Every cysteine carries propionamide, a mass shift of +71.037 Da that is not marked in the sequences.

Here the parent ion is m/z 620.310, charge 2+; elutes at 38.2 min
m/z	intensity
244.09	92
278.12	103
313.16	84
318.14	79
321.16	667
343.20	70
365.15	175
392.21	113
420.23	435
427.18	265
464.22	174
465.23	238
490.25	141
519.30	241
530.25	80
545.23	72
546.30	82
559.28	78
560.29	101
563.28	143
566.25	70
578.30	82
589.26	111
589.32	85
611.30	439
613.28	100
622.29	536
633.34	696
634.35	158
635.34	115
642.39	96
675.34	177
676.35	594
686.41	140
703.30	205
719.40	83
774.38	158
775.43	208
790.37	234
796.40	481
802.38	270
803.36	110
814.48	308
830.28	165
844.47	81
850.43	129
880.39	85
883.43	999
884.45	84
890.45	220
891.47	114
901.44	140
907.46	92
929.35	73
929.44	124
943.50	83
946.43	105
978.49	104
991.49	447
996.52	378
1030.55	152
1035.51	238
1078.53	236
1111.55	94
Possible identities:
* QDISYNVVCK [confident, 99%]
Modified residues: only the fixed ones
Molecular formula: C53H86N14O18S
Monoisotopic mass: 1238.5965 Da
Cleavages seen: 8 of 9
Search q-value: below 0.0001
Protein match: Ephrin type-A receptor 4 (EPHA4, P54764)
Protein positions: 358-367
Species: Homo sapiens
Precursor neutral mass: 1238.605 Da
Stretches of unproven order: C9-K10
Marked peaks: 883.43 is y7+, 633.34 is y5+, 321.16 is y2+, 796.40 is y6+, 611.30 is prec-H2O++, 420.23 is y3+, 996.52 is y8+, 802.38 is b7-H2O+, 427.18 is b4-NH3+, 519.30 is y4+, 703.30 is b6-H2O+, 365.15 is int. SYN, 464.22 is int. SYNV, 490.25 is y8-NH3++, 901.44 is b8-H2O+, 589.26 is b5-H2O+, 803.36 is b7-NH3+, 1111.55 is y9+, 244.09 is b2+
Probably co-isolated: GM[Oxidation]GGAMDLVSSAK [z=2] - 392.21 is y4+, 719.40 is y7+, 850.43 is y8+, 978.49 is y10+, 1035.51 is y11+

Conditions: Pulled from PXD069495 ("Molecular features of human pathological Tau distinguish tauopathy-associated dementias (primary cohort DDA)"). Derived from Homo sapiens. The digesting enzyme was trypsin. Run on timsTOF Pro.